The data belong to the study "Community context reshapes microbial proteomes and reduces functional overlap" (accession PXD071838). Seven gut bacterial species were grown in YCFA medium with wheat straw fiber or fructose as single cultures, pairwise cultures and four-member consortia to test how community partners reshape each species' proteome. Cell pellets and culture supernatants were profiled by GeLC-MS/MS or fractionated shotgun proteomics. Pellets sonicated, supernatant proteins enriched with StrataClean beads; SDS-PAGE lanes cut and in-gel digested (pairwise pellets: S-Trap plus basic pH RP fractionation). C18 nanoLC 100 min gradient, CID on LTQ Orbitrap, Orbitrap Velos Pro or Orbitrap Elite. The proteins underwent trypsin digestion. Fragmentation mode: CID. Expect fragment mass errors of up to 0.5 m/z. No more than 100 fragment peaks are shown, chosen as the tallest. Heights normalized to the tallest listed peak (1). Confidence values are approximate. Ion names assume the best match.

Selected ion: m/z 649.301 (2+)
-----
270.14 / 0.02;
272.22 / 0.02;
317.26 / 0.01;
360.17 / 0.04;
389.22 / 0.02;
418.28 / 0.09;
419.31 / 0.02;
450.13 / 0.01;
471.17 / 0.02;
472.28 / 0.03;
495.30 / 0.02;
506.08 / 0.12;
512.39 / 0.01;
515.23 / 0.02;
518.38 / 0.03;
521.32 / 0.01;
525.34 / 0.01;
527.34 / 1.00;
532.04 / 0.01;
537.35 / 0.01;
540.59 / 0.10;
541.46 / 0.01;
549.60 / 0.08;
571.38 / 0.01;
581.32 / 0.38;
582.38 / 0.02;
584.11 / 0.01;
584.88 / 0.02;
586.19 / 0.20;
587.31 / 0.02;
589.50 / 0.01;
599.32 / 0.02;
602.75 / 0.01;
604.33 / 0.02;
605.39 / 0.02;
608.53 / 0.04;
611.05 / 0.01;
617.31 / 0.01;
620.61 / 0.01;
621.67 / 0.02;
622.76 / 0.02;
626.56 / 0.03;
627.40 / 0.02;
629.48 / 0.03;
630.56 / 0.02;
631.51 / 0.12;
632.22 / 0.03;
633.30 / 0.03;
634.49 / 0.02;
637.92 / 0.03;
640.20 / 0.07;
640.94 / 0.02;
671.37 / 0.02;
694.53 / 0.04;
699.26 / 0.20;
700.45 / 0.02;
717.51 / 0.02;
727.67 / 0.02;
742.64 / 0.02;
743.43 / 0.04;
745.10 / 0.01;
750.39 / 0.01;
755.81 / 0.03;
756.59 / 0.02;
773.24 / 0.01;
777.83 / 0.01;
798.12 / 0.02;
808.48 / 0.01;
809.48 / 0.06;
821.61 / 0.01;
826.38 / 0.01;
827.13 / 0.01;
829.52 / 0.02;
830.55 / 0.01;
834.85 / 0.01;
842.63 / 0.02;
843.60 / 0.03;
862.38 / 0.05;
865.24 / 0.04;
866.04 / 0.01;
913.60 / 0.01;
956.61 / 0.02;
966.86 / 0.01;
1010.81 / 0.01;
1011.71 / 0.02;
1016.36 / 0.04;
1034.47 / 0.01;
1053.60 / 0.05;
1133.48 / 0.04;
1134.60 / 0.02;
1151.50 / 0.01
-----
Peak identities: 418.28 is y4; 581.32 is y5; 694.53 is y6; 809.48 is y7; 956.61 is y8; 1053.60 is y9; 527.34 is y9^2+; 586.19 is b5-H2O; 699.26 is b6-H2O; 862.38 is b7-H2O; 1133.48 is b10-H2O; 419.31 is y4 13C; 582.38 is y5 13C; 587.31 is b5-H2O 13C; 700.45 is b6-H2O 13C; 1134.60 is b10-H2O 13C
Call: EDPM[Oxidation]DIYTAVK - 0.99
Modifications: oxidation on M4; Formula: C56H88N12O21S; Intensity explained: 55%; Taxon: Butyrivibrio fibrisolvens; Residues the ladder does not order: E1-D2, T8-K11